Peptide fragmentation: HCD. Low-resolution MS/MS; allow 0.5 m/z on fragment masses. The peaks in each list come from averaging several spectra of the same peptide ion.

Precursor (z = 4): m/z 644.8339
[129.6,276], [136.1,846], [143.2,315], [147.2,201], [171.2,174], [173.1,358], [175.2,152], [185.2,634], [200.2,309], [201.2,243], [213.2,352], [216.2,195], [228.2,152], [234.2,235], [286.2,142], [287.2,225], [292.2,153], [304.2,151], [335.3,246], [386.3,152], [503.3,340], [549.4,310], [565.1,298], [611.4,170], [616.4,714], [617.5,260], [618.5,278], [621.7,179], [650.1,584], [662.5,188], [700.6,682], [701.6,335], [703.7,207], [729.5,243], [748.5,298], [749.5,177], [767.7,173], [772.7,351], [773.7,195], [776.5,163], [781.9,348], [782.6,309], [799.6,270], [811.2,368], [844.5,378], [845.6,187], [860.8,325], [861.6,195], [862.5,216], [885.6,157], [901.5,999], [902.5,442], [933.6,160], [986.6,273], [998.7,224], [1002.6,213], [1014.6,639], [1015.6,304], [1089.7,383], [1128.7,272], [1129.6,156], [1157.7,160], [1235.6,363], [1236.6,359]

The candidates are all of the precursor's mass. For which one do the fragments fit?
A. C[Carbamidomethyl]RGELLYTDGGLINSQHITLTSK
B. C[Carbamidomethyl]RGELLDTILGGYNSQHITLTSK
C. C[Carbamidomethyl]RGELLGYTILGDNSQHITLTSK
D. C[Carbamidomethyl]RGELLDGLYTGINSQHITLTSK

The answer is D, C[Carbamidomethyl]RGELLDGLYTGINSQHITLTSK.

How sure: 99%
Fragment ions:
* 136.1 = immonium Y
* 147.2 = y1
* 216.2 = y2-H2O
* 234.2 = y2
* 335.3 = y3
* 503.3 = b4
* 549.4 = y5
* 565.1 = y10++
* 616.4 = b5
* 617.5 = b5 13C
* 621.7 = y11++
* 650.1 = y12++
* 662.5 = y6
* 700.6 = y13++
* 729.5 = b6
* 799.6 = y7
* 811.2 = b22+++
* 844.5 = b7
* 845.6 = b7 13C
* 901.5 = b8
* 902.5 = b8 13C
* 986.6 = a9
* 1128.7 = y10
* 1129.6 = y10 13C